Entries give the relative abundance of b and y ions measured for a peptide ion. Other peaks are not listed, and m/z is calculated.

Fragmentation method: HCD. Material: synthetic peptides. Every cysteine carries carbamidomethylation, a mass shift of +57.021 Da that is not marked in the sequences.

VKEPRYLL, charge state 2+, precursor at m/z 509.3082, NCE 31
132.102  5 [y1];
228.171  11 [b2];
357.213  12 [b3];
459.774  24 [y7^2];
564.350  2 [y4];
610.367  1 [b5];
661.403  100 [y5];
773.430  5 [b6];
790.446  66 [y6];
886.515  2 [b7];
918.541  13 [y7]

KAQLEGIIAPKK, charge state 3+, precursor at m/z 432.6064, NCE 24
147.113  3 [y1];
186.634  3 [y3^2];
200.139  1 [b2];
222.152  12 [y4^2];
275.208  4 [y2];
278.694  40 [y5^2];
285.666  4 [b5^2];
314.177  6 [b6^2];
328.198  6 [b3];
335.237  5 [y6^2];
363.747  11 [y7^2];
370.719  6 [b7^2];
372.261  67 [y3];
427.261  22 [b8^2];
428.269  1 [y8^2];
441.282  15 [b4];
443.298  90 [y4];
462.779  2 [b9^2];
484.811  2 [y9^2];
548.840  2 [y10^2];
556.382  100 [y5];
570.325  11 [b5];
584.358  16 [y11^2];
627.346  99 [b6];
669.466  4 [y6];
726.487  18 [y7];
740.430  93 [b7];
853.514  13 [b8];
855.530  3 [y8];
924.551  3 [b9];
968.614  2 [y9]

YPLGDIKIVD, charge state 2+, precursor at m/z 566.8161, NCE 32
134.045  6 [y1];
233.113  17 [y2];
261.123  44 [b2];
346.197  4 [y3];
374.207  7 [b3];
436.758  6 [y8^2];
450.763  7 [b8^2];
474.292  15 [y4];
485.284  100 [y9^2];
500.297  6 [b9^2];
546.256  13 [b5];
587.376  15 [y5];
659.340  16 [b6];
702.403  4 [y6];
759.425  55 [y7];
787.435  29 [b7];
872.509  38 [y8];
900.519  15 [b8];
969.562  15 [y9]

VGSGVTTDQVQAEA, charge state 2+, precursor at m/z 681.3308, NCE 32
157.097  15 [b2];
219.098  21 [y2];
290.135  35 [y3];
301.151  91 [b4];
400.219  41 [b5];
418.193  21 [y4];
501.267  18 [b6];
517.262  12 [y5];
602.314  29 [b7];
717.341  26 [b8];
845.400  100 [b9];
944.468  53 [b10];
1072.527  24 [b11]

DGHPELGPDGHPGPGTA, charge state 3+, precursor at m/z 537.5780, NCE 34
173.056  4 [b2];
191.103  21 [y2];
268.609  1 [b5^2];
310.115  100 [b3];
345.177  5 [y4];
353.661  3 [b7^2];
402.198  3 [y5];
407.167  11 [b4];
453.209  10 [y10^2];
481.720  2 [y11^2];
499.251  20 [y6];
536.210  28 [b5];
556.741  8 [b11^2];
605.268  3 [b12^2];
633.779  12 [b13^2];
649.294  13 [b6];
693.331  3 [y8];
706.315  25 [b7];
710.816  16 [b15^2];
761.339  2 [b16^2];
803.368  10 [b8];
808.358  5 [y9];
905.411  3 [y10];
918.395  3 [b9];
962.433  2 [y11];
975.417  5 [b10];
1112.476  10 [b11]

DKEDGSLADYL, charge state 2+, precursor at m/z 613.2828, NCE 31
132.102  42 [y1];
244.129  7 [b2];
295.165  50 [y2];
373.172  11 [b3];
408.690  5 [b8^2];
410.192  3 [y3];
466.204  9 [b9^2];
488.199  15 [b4];
545.220  5 [b5];
632.252  16 [b6];
745.336  21 [b7];
816.373  20 [b8];
931.400  100 [b9];
1094.464  14 [b10]

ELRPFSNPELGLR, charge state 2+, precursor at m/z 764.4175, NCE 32
175.119  26 [y1];
243.134  2 [b2];
345.224  3 [y3];
399.235  34 [b3];
458.309  27 [y4];
471.246  3 [b8^2];
535.767  2 [b9^2];
565.304  10 [y10^2];
620.820  2 [b11^2];
643.356  7 [b5];
684.404  14 [y6];
699.896  100 [y12^2];
730.388  3 [b6];
798.447  4 [y7];
844.431  12 [b7];
885.479  11 [y8];
941.484  3 [b8];
1032.547  5 [y9];
1070.526  27 [b9];
1129.600  70 [y10];
1183.611  8 [b10];
1240.632  7 [b11]

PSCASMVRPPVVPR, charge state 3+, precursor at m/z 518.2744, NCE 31
175.119  3 [y1];
185.092  8 [b2];
272.172  2 [y2];
332.711  2 [y6^2];
345.123  2 [b3];
445.205  2 [b8^2];
460.295  3 [y8^2];
525.816  3 [y9^2];
569.332  18 [y10^2];
604.850  25 [y11^2];
664.414  10 [y6];
684.866  54 [y12^2];
728.382  100 [y13^2]